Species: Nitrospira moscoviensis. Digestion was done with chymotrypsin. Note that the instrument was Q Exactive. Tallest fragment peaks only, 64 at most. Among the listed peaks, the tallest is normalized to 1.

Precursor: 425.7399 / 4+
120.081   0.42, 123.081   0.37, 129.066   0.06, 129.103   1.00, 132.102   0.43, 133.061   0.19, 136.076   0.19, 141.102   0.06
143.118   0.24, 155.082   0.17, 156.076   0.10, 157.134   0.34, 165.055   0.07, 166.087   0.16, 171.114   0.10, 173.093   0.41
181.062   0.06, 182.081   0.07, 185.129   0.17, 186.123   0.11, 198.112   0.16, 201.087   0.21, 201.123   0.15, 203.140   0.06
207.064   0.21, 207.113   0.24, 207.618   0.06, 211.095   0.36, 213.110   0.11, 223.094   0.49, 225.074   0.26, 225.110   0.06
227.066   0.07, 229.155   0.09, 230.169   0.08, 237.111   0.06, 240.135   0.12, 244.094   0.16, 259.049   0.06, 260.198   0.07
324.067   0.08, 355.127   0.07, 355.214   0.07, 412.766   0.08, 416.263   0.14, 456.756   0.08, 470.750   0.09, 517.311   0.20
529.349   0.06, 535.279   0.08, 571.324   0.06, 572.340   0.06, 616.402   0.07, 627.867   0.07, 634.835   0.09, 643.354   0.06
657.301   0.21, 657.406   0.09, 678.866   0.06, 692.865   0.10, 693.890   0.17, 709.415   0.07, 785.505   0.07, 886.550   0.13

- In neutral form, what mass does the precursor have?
  Result 1698.930 Da; calc: (m/z − 1.00728) × 4.

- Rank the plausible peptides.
  LAEDQEKTKQRVAAL - confident, 99%

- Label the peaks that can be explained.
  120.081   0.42 ?, 123.081   0.37 ?, 129.066   0.06 ?, 129.103   1.00 ?, 132.102   0.43 y1, 133.061   0.19 ?, 136.076   0.19 ?, 141.102   0.06 ?
143.118   0.24 ?, 155.082   0.17 ?, 156.076   0.10 ?, 157.134   0.34 a2, 165.055   0.07 ?, 166.087   0.16 ?, 171.114   0.10 ?, 173.093   0.41 ?
181.062   0.06 ?, 182.081   0.07 ?, 185.129   0.17 b2, 186.123   0.11 ?, 198.112   0.16 ?, 201.087   0.21 ?, 201.123   0.15 ?, 203.140   0.06 y2
207.064   0.21 ?, 207.113   0.24 ?, 207.618   0.06 ?, 211.095   0.36 ?, 213.110   0.11 ?, 223.094   0.49 ?, 225.074   0.26 ?, 225.110   0.06 ?
227.066   0.07 ?, 229.155   0.09 ?, 230.169   0.08 ?, 237.111   0.06 ?, 240.135   0.12 ?, 244.094   0.16 ?, 259.049   0.06 ?, 260.198   0.07 ?
324.067   0.08 ?, 355.127   0.07 ?, 355.214   0.07 ?, 412.766   0.08 ?, 416.263   0.14 ?, 456.756   0.08 ?, 470.750   0.09 ?, 517.311   0.20 ?
529.349   0.06 y5, 535.279   0.08 ?, 571.324   0.06 ?, 572.340   0.06 ?, 616.402   0.07 ?, 627.867   0.07 y11-NH3^2+, 634.835   0.09 ?, 643.354   0.06 ?
657.301   0.21 ?, 657.406   0.09 y6, 678.866   0.06 ?, 692.865   0.10 ?, 693.890   0.17 y12^2+, 709.415   0.07 ?, 785.505   0.07 y7, 886.550   0.13 y8